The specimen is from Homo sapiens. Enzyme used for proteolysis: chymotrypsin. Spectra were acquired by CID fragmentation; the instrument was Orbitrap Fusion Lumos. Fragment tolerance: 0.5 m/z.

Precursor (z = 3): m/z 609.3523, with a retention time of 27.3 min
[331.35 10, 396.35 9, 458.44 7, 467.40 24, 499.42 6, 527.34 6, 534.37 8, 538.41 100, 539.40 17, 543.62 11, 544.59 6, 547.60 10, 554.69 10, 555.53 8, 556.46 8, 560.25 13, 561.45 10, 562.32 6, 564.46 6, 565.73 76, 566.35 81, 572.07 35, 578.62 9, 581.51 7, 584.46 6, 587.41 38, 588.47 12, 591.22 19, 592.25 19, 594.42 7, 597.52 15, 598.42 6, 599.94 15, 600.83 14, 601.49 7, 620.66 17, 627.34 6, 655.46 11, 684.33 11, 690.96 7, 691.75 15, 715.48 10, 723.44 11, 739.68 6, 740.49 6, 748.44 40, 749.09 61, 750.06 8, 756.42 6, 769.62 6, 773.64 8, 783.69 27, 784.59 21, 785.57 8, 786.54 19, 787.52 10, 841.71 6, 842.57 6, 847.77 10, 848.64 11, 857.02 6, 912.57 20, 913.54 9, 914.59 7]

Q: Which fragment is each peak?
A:
mz,ion
331.35,y3 +AKL
715.48,y6 +LRD
786.54,y7 +A
572.07,y10 2+ +VEK
620.66,y11 2+ +P
458.44,b4
587.41,b5 +E
684.33,b6 +P
912.57,b8 +VE
690.96,b12 2+
748.44,b13 2+ +D
565.73,b15 3+ +AK
584.46,y5-H2O
769.62,y7-NH3
547.60,b10-H2O 2+
588.47,b5 M+1
787.52,y7 M+1
913.54,b8 M+1

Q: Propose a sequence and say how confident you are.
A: RSTLEPVEKALRDAKL (prob. 0.99)